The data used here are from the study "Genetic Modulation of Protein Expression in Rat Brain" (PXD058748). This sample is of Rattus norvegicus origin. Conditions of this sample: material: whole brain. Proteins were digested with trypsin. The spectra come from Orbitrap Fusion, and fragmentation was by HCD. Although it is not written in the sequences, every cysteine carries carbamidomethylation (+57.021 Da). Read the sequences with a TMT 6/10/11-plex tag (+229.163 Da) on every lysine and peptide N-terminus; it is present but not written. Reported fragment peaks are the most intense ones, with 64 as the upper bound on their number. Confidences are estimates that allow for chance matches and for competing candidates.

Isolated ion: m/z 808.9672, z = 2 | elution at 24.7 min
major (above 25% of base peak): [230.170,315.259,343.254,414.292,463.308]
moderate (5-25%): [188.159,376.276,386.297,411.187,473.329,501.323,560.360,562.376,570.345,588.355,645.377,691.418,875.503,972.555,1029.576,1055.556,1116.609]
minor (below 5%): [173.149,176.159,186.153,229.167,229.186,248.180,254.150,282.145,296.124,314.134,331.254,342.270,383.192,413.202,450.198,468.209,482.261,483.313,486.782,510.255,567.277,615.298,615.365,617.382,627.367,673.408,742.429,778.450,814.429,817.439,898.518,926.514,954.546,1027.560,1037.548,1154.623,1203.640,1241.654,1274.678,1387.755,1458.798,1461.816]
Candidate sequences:
1. LASSGPPSEVSK (99%)
Mods: only the fixed ones
Formula: C65[13C]8H123N15[15N]2O23
Calculated mass: 1615.9187 Da
Matched intensity: 88%
Protein: Tankyrase 1 binding protein 1 (Tnks1bp1, D3ZF26)
Taxon: Rattus norvegicus
Measured neutral mass: 1615.920 Da
Ion assignments: intact tag = 230.170 | int PPS = 282.145 | int PSE-H2O = 296.124 | int PSE = 314.134 | a(1) = 315.259 | b(1) = 343.254 | y(1) = 376.276 | a(2) = 386.297 | int PPSE = 411.187 | int PSEV = 413.202 | b(2) = 414.292 | y(2) = 463.308 | a(3) = 473.329 | b(3)-H2O = 483.313 | y(7)^2+ = 486.782 | b(3) = 501.323 | int PPSEV = 510.255 | a(4) = 560.360 | y(3) = 562.376 | b(4)-H2O = 570.345 | b(4) = 588.355 | a(5) = 617.382 | b(5)-H2O = 627.367 | b(5) = 645.377 | y(4)-H2O = 673.408 | y(4) = 691.418 | b(6) = 742.429 | y(5) = 778.450 | y(6) = 875.503 | a(8) = 898.518 | b(8) = 926.514 | y(7)-H2O = 954.546 | y(7) = 972.555 | a(9) = 1027.560 | y(8) = 1029.576 | b(9)-H2O = 1037.548 | b(9) = 1055.556 | y(9) = 1116.609 | b(10) = 1154.623 | y(10) = 1203.640 | b(11) = 1241.654 | y(11) = 1274.678